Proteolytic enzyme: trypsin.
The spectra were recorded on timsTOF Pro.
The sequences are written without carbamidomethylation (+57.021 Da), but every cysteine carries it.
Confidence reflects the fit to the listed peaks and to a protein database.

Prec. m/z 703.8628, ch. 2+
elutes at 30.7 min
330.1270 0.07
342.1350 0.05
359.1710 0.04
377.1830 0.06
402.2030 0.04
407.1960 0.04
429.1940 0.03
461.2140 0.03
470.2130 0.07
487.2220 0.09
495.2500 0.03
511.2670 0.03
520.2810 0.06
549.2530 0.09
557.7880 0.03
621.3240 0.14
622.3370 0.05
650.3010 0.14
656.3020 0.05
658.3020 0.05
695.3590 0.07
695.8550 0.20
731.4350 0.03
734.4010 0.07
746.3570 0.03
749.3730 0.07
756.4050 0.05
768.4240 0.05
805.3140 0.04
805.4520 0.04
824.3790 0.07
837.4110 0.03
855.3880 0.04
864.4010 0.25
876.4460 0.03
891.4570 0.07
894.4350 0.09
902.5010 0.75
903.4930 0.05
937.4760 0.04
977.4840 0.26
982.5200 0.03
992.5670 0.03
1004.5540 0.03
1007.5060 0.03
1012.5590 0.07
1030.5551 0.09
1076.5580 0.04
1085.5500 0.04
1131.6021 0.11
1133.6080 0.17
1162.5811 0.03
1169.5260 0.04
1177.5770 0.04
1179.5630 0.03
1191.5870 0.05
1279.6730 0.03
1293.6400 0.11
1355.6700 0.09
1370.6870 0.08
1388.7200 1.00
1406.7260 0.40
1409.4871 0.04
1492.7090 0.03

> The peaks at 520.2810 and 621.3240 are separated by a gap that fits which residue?
Spacing 101.0430 -> threonine (T), residue mass 101.0477.

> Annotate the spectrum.
407.1960 (y3); 520.2810 (y4); 621.3240 (y5); 734.4010 (y6); 805.4520 (y7); 902.5010 (y8); 1030.5551 (y9); 377.1830 (b3); 1131.6021 (b10); 1012.5590 (y9-H2O); 557.7880 (y10-NH3^2+); 359.1710 (b3-H2O); 487.2220 (b4-H2O); 656.3020 (b6-NH3); 982.5200 (b9-H2O); 695.3590 (p-NH3^2+); 1406.7260 (p)

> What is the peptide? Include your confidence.
QFTQPALTLMEK
Estimated probability: 99%

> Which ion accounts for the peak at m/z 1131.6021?
m/z 1131.6021 corresponds to b10, i.e. the first 10 residues (QFTQPALTLM), charge 1+.

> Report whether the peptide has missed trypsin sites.
None were missed.

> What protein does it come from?
Fatty acid synthase subunit beta (PDIGIT_LOCUS13349, A0A9W4UNV6), residues 1799 to 1810.